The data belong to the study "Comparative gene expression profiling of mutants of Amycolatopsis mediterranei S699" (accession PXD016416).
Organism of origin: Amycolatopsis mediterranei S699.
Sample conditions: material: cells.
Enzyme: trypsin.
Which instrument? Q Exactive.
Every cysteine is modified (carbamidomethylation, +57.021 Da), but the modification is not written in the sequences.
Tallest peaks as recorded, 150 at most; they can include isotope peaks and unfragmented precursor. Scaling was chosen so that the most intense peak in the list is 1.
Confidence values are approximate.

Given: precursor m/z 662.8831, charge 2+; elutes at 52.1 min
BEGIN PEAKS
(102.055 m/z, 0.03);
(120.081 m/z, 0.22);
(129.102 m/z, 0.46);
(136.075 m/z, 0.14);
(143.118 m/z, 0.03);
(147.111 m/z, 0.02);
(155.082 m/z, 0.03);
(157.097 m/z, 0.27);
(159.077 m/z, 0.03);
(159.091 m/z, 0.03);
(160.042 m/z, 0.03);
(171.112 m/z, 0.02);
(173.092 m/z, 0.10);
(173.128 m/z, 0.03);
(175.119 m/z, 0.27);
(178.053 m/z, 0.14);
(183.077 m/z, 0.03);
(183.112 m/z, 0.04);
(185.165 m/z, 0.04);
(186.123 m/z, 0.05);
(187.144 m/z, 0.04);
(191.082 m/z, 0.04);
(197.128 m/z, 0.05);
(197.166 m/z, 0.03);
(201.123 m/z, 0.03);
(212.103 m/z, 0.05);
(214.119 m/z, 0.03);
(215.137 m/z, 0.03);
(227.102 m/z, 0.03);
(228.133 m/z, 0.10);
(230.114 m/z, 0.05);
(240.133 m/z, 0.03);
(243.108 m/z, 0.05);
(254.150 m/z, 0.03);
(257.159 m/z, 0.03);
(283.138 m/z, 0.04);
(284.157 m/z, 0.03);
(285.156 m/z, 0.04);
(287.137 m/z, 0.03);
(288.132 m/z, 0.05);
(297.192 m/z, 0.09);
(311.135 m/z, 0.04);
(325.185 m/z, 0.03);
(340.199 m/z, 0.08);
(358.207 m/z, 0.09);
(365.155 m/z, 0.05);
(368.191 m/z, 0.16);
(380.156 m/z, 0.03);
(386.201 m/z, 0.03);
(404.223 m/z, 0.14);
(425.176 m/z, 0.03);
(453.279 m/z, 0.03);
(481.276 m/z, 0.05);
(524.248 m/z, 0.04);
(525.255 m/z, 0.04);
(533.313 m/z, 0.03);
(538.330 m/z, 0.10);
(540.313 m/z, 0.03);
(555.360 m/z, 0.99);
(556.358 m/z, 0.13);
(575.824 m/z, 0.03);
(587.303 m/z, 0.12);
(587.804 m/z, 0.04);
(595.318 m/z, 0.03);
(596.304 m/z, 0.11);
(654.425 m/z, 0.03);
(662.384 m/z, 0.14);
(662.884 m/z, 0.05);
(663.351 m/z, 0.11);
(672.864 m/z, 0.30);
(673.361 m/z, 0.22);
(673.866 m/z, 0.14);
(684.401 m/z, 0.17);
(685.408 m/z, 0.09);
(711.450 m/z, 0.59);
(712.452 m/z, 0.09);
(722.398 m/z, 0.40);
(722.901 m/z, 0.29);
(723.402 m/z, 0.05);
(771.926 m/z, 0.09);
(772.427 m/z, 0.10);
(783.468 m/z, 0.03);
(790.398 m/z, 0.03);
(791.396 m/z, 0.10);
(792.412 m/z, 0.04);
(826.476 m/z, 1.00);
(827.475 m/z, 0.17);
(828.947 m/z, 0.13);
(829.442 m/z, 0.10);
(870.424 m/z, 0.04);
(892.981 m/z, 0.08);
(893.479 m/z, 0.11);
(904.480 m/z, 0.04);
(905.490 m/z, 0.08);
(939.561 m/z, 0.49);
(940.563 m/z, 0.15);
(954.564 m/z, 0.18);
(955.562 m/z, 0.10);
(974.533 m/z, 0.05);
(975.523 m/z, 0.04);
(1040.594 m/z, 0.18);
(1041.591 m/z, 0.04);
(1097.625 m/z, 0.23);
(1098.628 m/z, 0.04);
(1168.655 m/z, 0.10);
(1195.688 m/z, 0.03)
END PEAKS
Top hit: GVAGTIDGVPVALR
Chance of being right: 0.99
Competing matches: n/a
Mods: none
Calculated mass: 1323.7510 Da
Matched intensity: 54%
Bond coverage: 9 of 13
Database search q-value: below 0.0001
Residues whose order the peaks leave open: G1-V2, P10-L13
Annotation: y8 826.476 | y5 555.360 | y7 711.450 | y9 939.561 | a2 129.102 | y1 175.119 | b2 157.097 | y11 1097.625 | y10 1040.594 | y8 isotope 827.475 | b5-H2O 368.191 | y9 isotope 940.563 | y5 isotope 556.358 | b7-H2O 596.304 | b3 228.133 | y5-NH3 538.330 | y12 1168.655 | a5 358.207 | y7 isotope 712.452 | int AGT-H2O 212.103 | int AGT 230.114 | precursor++ 662.884 | int VP 197.128 | b6-H2O 481.276 | b4 285.156 | y10 isotope 1041.591 | y11 isotope 1098.628 | int TI-CO 187.144 | y11-H2O++ 540.313 | int VA-CO 143.118 | y6 654.425 | b5 386.201 | int GVP 254.150 | a4 257.159 | y12-H2O++ 575.824 | int TI 215.137 | int GT 159.077 | int VA 171.112